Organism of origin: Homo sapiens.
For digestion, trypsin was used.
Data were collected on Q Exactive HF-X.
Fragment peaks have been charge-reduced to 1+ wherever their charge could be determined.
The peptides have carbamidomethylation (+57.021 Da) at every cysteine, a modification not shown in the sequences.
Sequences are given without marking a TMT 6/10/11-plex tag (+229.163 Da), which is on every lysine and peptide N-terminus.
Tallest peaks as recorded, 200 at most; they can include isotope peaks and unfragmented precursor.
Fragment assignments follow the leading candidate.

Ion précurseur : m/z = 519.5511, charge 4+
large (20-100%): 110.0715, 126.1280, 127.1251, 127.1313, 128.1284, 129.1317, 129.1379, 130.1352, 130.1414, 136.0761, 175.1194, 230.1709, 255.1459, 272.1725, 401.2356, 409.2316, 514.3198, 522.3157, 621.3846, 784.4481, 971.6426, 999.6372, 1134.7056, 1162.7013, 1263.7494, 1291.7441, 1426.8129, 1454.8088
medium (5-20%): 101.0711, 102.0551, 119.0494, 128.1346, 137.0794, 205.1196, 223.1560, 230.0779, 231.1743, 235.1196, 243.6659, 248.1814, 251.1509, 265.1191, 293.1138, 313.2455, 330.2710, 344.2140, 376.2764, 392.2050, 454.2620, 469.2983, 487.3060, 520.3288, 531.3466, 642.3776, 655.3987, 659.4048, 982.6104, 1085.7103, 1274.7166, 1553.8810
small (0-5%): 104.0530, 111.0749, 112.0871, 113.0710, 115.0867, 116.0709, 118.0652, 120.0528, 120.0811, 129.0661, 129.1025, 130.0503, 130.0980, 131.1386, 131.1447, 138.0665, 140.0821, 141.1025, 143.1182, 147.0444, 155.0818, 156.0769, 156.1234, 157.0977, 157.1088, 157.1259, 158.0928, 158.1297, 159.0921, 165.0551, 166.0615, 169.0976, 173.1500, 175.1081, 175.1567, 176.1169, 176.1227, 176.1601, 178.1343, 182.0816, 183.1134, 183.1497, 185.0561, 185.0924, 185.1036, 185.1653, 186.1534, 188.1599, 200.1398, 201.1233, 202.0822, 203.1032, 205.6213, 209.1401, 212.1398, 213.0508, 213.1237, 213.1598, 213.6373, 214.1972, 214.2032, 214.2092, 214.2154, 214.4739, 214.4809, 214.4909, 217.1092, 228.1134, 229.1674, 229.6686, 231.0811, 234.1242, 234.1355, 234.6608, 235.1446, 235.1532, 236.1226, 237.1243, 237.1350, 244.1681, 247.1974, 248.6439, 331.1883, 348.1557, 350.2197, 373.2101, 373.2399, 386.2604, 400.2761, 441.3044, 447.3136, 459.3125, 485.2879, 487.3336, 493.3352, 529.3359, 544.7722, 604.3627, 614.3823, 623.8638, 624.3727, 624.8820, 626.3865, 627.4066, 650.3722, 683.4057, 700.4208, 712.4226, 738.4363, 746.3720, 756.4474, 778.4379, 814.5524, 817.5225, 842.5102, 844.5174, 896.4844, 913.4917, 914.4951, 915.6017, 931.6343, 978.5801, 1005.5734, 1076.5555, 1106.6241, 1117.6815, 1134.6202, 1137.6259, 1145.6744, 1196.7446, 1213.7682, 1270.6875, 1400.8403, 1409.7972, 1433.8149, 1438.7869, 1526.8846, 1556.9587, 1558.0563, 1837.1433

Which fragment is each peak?
mz,ion
175.1194,y1 +R
272.1725,y2 +P
409.2316,y3 +H
205.1196,y3 2+
522.3157,y4 +L
621.3846,y5 +V
784.4481,y6 +Y
913.4917,y7 +E
1076.5555,y8 +Y
1433.8149,y9 +K
344.2140,b1 +N
401.2356,b2 +G
514.3198,b3 +L
642.3776,b4 +Q
999.6372,b5 +K
1162.7013,b6 +Y
1291.7441,b7 +E
1454.8088,b8 +Y
1553.8810,b9 +V
157.1088,y1-H2O
158.0928,y1-NH3
255.1459,y2-NH3
392.2050,y3-NH3
604.3627,y5-NH3
624.3727,b4-H2O
982.6104,b5-NH3
1145.6744,b6-NH3
1274.7166,b7-NH3
373.2399,a2
614.3823,a4
971.6426,a5
1134.7056,a6
1263.7494,a7
1426.8129,a8
185.1653,internal VL-CO
213.1598,internal VL
223.1560,internal LH-CO
235.1196,internal HP
251.1509,internal LH
265.1191,internal YE-CO
293.1138,internal YE
350.2197,internal VLH
650.3722,internal KYE
101.0711,imm Q
102.0551,imm E
110.0715,imm H
112.0871,imm R-NH3
136.0761,imm Y
230.1709,tag ion
126.1280,reporter ion
127.1251,reporter ion
127.1313,reporter ion
128.1284,reporter ion
128.1346,reporter ion
129.1317,reporter ion
129.1379,reporter ion
130.1352,reporter ion
130.1414,reporter ion
131.1386,reporter ion
131.1447,reporter ion
111.0749,imm H iso1
137.0794,imm Y iso1
176.1227,y1 iso1
205.6213,y3 2+ iso1
231.1743,tag ion iso1
236.1226,internal HP iso1
914.4951,y7 iso1

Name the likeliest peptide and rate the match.
NGLQKYEYVLHPR
Assignment confidence: very strong, 99%
Close rivals: -

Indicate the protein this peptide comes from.
Lysocardiolipin acyltransferase 1 (LCLAT1, Q6UWP7), residues 222 to 234.

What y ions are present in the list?
y1, y2, y3, y4, y5, y6, y7, y8 and y9.

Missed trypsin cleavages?
The sequence shows 1: after K5.

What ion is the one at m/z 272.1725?
The ion y2 gives the peak at m/z 272.1725; it corresponds to the last 2 residues (PR), charge 1+.